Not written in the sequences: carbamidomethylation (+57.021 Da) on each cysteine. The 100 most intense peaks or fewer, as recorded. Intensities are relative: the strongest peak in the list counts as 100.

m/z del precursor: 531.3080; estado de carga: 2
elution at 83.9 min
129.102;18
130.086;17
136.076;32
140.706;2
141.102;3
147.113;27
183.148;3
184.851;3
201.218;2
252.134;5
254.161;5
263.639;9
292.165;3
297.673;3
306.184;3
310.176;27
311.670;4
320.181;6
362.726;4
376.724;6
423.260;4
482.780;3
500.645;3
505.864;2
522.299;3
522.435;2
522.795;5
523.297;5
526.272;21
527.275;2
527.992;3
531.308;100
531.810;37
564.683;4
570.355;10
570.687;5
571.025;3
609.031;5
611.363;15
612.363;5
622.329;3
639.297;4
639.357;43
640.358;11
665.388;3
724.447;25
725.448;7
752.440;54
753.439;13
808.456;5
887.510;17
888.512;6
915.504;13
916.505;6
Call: PRSGQILYK
Match confidence: almost certain
Modifications: none
Monoisotopic mass: 1060.6029 Da
Precursor error: -1.4 ppm
Intensity explained: 88%
Backbone bonds with an ion: 6 of 8
Source protein: Protein 4.1 homolog isoform X1 (LOC113494423, A0A7E5VJS5)
Taxon: Trichoplusia ni
Specificity: one end was not made by the enzyme
Ion assignments:
y1-H2O	129.102
y1-NH3	130.086
imm Y	136.076
y1	147.113
b2	254.161
b5++	263.639
y2-H2O	292.165
y2	310.176
b6-NH3++	311.670
b6++	320.181
b7++	376.724
y3	423.260
y8++	482.780
precursor-H2O++	522.299
precursor-NH3++	522.795
precursor-NH3++ M+1	523.297
b5	526.272
b5 M+1	527.275
precursor++	531.308
precursor++ M+1	531.810
a6	611.363
a6 M+1	612.363
b6-NH3	622.329
b6	639.357
b6 M+1	640.358
a7	724.447
a7 M+1	725.448
b7	752.440
b7 M+1	753.439
y7	808.456
a8	887.510
a8 M+1	888.512
b8	915.504
b8 M+1	916.505

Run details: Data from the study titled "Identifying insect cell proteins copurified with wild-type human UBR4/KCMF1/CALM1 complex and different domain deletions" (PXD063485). The analysed material came from Trichoplusia ni. Conditions of this sample: strain: High Five cells; material: purified recombinant human UBR4/KCMF1/CALM1 complex with copurified insect proteins; extract: HisTrap affinity and size-exclusion purification. Peptides were produced with trypsin as the protease. Fragmentation was carried out by HCD, with Orbitrap Exploris 480 as the instrument.